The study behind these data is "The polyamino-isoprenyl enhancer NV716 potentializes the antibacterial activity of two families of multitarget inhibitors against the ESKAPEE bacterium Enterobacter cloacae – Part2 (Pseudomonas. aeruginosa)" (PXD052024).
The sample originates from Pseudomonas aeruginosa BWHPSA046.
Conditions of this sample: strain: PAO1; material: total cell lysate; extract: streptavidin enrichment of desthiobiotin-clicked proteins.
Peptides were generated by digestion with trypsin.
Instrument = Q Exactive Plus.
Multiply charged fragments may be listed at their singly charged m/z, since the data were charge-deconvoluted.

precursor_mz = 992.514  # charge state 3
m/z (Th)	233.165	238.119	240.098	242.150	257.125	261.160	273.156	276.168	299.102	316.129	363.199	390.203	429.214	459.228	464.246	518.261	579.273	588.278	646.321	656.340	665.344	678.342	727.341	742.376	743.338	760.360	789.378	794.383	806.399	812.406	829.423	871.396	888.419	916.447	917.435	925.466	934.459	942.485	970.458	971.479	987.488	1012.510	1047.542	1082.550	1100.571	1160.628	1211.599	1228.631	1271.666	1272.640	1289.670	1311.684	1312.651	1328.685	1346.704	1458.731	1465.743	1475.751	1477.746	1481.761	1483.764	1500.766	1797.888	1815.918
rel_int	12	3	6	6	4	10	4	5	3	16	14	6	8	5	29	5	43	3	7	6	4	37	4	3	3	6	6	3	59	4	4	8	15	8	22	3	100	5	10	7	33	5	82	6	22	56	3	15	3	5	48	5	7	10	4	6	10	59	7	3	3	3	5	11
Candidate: no peptide assigned